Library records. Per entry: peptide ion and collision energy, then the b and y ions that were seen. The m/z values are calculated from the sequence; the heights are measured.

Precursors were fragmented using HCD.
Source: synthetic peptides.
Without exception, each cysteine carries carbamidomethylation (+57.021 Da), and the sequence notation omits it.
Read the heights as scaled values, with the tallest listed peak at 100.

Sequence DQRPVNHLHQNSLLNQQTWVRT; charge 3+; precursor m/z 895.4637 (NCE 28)
276.1666, 27.26 y2
375.2350, 18.18 y3
400.1939, 27.26 b3
424.2121, 45.45 b7 2+
480.7541, 18.18 b8 2+
549.2836, 63.63 b9 2+
561.3143, 18.18 y4
613.3129, 72.74 b10 2+
662.3621, 27.26 y5
670.3344, 54.52 b11 2+
710.3580, 18.18 b6
713.8503, 45.45 b12 2+
770.3924, 36.37 b13 2+
790.4206, 27.26 y6
826.9344, 54.52 b14 2+
847.4169, 27.26 b7
862.9450, 100.00 y14 2+
883.9559, 27.26 b15 2+
918.4792, 27.26 y7
919.4870, 27.26 y15 2+
947.9852, 9.09 b16 2+
960.5010, 81.79 b8
1012.0145, 9.09 b17 2+
1032.5221, 63.63 y8
1097.5599, 18.18 b9
1143.0985, 18.18 y19 2+
1145.6062, 45.45 y9
1258.6902, 18.18 y10
1345.7223, 18.18 y11
1459.7653, 18.18 y12

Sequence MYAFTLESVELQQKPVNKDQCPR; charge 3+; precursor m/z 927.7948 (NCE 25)
295.1111, 39.99 b2
366.1482, 52.00 b3
513.2166, 8.00 b4
557.2771, 12.00 y9 2+
560.2609, 8.00 y4
614.2643, 8.00 b5
621.3246, 4.00 y10 2+
685.3539, 4.00 y11 2+
749.3832, 8.00 y12 2+
805.9252, 16.00 y13 2+
870.4465, 24.00 y14 2+
919.9807, 20.00 y15 2+
963.4967, 56.01 y16 2+
1028.0181, 72.02 y17 2+
1084.5601, 68.02 y18 2+
1111.5618, 8.00 b19 2+
1113.5470, 12.00 y9
1135.0839, 100.00 y19 2+
1208.6180, 68.02 y20 2+
1244.1366, 83.98 y21 2+
1325.6683, 16.00 y22 2+

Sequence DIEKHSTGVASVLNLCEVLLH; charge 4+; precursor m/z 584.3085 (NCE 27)
156.0768, 37.99 y1
229.1183, 14.00 b2
269.1608, 18.01 y2
382.2449, 18.99 y3
385.6969, 22.00 y6 2+
442.2390, 15.00 y7 2+
446.5735, 5.00 b13 3+
481.3133, 21.00 y4
499.2604, 8.00 y8 2+
519.7643, 8.00 b10 2+
522.2825, 10.00 b15 3+
555.8024, 9.00 y9 2+
563.2804, 32.01 b11 2+
610.3559, 52.98 y5
612.8146, 83.01 b12 2+
669.3566, 42.99 b13 2+
726.3781, 100.00 b14 2+
770.3865, 71.00 y6
782.9201, 24.00 b15 2+
883.4706, 21.00 y7
927.4567, 6.00 b17 2+
997.5135, 17.00 y8

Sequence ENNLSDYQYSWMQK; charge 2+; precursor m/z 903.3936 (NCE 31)
147.1128, 14.00 y1
244.0928, 52.00 b2
275.1714, 22.00 y2
358.1357, 58.01 b3
406.2119, 41.99 y3
471.2198, 10.00 b4
558.2518, 2.00 b5
592.2912, 39.99 y4
679.3232, 58.01 y5
842.3865, 52.98 y6
970.4451, 28.00 y7
1133.5084, 36.01 y8
1248.5354, 34.01 y9
1335.5674, 100.00 y10
1448.6515, 13.00 y11
1562.6945, 3.00 y12

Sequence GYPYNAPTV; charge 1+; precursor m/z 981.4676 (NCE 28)
219.1339, 7.00 y2
221.0921, 3.00 b2
316.1867, 93.02 y3
318.1448, 11.00 b3
387.2238, 29.00 y4
481.2082, 4.00 b4
501.2667, 9.00 y5
595.2511, 10.00 b5
664.3301, 2.00 y6
666.2882, 99.02 b6
761.3828, 100.00 y7
763.3409, 3.00 b7
864.3887, 3.00 b8
924.4462, 1.00 y8

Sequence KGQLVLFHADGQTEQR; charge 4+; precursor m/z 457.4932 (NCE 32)
175.1190, 29.00 y1
186.1237, 7.00 b2
263.6710, 1.00 b5 2+
267.1375, 5.00 y4 2+
303.1775, 100.00 y2
314.1823, 18.99 b3
427.2664, 64.99 b4
432.2201, 54.98 y3
462.2767, 21.00 b8 2+
497.7953, 8.00 b9 2+
521.2390, 8.00 y9 2+
526.3348, 28.00 b5
533.2678, 52.98 y4
555.3087, 26.00 b10 2+
583.8195, 30.00 b11 2+
639.4188, 12.00 b6
647.8488, 11.00 b12 2+
651.3153, 13.00 y11 2+
698.3726, 1.00 b13 2+
718.3478, 4.00 y6
757.3915, 2.00 y13 2+
786.4872, 17.00 b7
833.3748, 3.00 y7
904.4119, 5.00 y8
923.5461, 3.00 b8
1166.6317, 1.00 b11

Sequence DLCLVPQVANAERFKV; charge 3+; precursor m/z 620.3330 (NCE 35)
118.0863, 2.00 y1
197.1284, 2.00 y3 2+
229.1183, 16.00 b2
246.1812, 3.00 y2
389.1489, 31.01 b3
393.2496, 2.00 y3
467.7589, 1.00 y8 2+
502.2330, 9.00 b4
549.3508, 4.00 y4
581.3224, 7.00 y10 2+
601.3014, 3.00 b5
629.8488, 100.00 y11 2+
678.3933, 5.00 y5
679.3830, 16.00 y12 2+
735.9250, 4.00 y13 2+
749.4304, 6.00 y6
815.9403, 4.00 y14 2+
863.4734, 14.00 y7
934.5105, 28.00 y8
1033.5789, 22.00 y9
1161.6375, 5.00 y10
1258.6902, 23.00 y11

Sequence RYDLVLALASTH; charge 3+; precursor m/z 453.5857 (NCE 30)
156.0768, 54.00 y1
257.1244, 18.99 y2
264.6425, 9.00 y5 2+
344.1565, 23.00 y3
415.1936, 47.00 y4
435.1987, 30.00 b3
520.2928, 5.00 y10 2+
528.2776, 37.99 y5
548.2827, 70.02 b4
599.3148, 32.01 y6
647.3511, 100.00 b5
712.3988, 12.00 y7
760.4352, 40.99 b6
831.4723, 24.00 b7